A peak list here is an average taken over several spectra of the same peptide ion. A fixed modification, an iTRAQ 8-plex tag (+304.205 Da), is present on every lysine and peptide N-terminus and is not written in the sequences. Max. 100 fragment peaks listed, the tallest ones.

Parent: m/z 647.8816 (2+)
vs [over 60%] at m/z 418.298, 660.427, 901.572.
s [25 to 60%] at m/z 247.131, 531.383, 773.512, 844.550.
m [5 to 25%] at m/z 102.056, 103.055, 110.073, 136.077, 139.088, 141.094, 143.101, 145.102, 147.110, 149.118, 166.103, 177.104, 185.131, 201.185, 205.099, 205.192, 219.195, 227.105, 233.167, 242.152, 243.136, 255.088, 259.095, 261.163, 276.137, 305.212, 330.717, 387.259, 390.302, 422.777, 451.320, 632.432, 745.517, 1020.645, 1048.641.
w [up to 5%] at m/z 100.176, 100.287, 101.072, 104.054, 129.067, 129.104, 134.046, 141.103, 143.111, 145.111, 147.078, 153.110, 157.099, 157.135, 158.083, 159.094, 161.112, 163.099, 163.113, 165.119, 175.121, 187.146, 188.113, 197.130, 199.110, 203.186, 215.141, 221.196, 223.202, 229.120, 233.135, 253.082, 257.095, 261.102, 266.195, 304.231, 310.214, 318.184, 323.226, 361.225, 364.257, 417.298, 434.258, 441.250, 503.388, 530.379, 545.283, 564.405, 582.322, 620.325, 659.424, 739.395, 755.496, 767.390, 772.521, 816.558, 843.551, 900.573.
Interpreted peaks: 660.427 [b(3)]; 901.572 [b(6)]; 418.298 [b(1)]; 773.512 [b(4)]; 247.131 [y(2)]; 531.383 [b(2)]; 844.550 [b(5)]; 305.212 [cleaved tag]; 177.104 [internal-GF-CO]; 233.167 [internal-FL-CO]; 1020.645 [a(7)]; 102.056 [immonium E]; 390.302 [a(1)]; 205.099 [internal-GF]; 632.432 [a(3)]; 1048.641 [b(7)]; 276.137 [internal-AGF]; 243.136 [internal-LE]; 745.517 [a(4)]; 242.152 [internal-LAG]; 185.131 [internal-LA]; 261.163 [internal-FL]; 134.046 [y(1)]; 503.388 [a(2)]; 129.067 [internal-AG]; 215.141 [internal-LE-CO]; 157.135 [internal-LA-CO]; 318.184 [internal-GFL]; 229.120 [y(2)-H2O]; 101.072 [internal-AG-CO]; 755.496 [b(4)-H2O]; 816.558 [a(5)]
ID: ILELAGFLD
Reliability: very strong, 99%
Runners-up: none close
PTMs: only the fixed ones | Calculated monoisotopic mass: 1293.7487 Da | Share of listed intensity explained: 65% | Residues whose order the peaks leave open: none

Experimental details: Taxonomy: Escherichia coli. Which fragmentation method? HCD.